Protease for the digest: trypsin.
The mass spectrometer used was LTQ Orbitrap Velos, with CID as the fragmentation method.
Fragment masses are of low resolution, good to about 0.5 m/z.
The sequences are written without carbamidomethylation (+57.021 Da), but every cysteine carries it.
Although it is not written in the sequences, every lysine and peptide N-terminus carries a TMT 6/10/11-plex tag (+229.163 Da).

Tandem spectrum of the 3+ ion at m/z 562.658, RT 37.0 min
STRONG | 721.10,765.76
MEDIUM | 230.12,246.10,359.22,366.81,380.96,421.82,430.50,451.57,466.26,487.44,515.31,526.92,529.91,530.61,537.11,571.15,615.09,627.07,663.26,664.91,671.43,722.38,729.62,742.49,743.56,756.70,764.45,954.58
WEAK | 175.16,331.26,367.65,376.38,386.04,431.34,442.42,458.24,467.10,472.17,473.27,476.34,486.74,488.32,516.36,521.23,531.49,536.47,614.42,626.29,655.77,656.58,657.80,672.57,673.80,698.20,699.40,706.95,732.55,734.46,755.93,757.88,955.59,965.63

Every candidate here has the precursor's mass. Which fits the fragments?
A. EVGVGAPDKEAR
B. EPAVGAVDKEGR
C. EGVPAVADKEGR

Candidate A.

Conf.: 99%
Peak identities:
  175.16 y1
  246.10 y2
  331.26 a1
  359.22 b1
  366.81 y4++
  458.24 b2
  487.44 a3
  515.31 b3
  516.36 b3 M+1
  537.11 y8++
  614.42 b4
  615.09 y10++
  656.58 b9++
  671.43 b5
  672.57 b5 M+1
  721.10 b10++
  732.55 y4
  742.49 b6
  756.70 b11++
  954.58 b8
  955.59 b8 M+1